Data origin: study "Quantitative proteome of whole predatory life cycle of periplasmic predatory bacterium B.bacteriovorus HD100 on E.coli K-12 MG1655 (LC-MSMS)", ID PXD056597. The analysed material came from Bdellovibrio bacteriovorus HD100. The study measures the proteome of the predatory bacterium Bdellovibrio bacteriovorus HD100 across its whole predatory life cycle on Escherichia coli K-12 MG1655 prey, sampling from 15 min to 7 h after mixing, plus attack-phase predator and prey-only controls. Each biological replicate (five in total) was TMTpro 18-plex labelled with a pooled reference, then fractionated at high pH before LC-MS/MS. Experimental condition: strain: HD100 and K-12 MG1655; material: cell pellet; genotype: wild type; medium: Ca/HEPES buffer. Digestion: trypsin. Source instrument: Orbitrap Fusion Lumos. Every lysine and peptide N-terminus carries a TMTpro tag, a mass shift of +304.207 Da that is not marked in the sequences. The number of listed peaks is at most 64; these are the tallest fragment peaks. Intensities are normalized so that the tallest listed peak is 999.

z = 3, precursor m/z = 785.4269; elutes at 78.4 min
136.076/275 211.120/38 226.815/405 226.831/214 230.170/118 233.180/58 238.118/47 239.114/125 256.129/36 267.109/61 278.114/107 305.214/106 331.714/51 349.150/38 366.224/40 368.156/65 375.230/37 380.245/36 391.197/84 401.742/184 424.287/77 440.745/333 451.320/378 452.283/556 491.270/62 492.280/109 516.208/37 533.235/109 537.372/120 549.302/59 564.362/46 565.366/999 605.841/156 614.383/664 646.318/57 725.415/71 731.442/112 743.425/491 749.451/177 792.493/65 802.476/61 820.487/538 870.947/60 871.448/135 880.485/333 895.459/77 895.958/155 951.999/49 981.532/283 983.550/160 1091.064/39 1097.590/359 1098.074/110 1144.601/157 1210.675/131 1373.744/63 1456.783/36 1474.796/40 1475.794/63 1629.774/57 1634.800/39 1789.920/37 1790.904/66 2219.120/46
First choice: FIPSAYNLYTHEYK
Probability: 99%
Modifications: only the fixed ones
Chemical formula: C100[13C]14H166N20[15N]4O29
Precursor error: -0.6 ppm
Explained intensity: 79%
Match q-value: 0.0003
From protein: Alpha/beta hydrolase (Bd0393, Q6MQR7)
Species: Bdellovibrio bacteriovorus
Precursor neutral mass: 2353.259 Da
Order taken from the database: P3-S4
Ions assigned: 451.320 [y1]; 614.383 [y2]; 743.425 [y3]; 880.485 [y4]; 440.745 [y4²⁺]; 981.532 [y5]; 491.270 [y5²⁺]; 1144.601 [y6]; 1789.920 [y12]; 895.459 [y12²⁺]; 951.999 [y13²⁺]; 452.283 [b1]; 565.366 [b2]; 749.451 [b4]; 820.487 [b5]; 983.550 [b6]; 1097.590 [b7]; 1210.675 [b8]; 1373.744 [b9]; 1474.796 [b10]; 870.947 [b12²⁺]; 725.415 [y3-H2O]; 731.442 [b4-H2O]; 802.476 [b5-H2O]; 1456.783 [b10-H2O]; 424.287 [a1]; 537.372 [a2]; 792.493 [a5]; 211.120 [internal TH-CO]; 238.118 [internal PSA-H2O]; 239.114 [internal TH]; 256.129 [internal PSA]; 267.109 [internal HE]; 278.114 [internal YN]; 349.150 [internal AYN]; 368.156 [internal THE]; 391.197 [internal YNL]; 533.235 [internal PSAYN]; 646.318 [internal PSAYNL]; 136.076 [immonium Y]; 305.214 [whole tag]; 895.958 [y12²⁺ iso1]; 1475.794 [b10 iso1]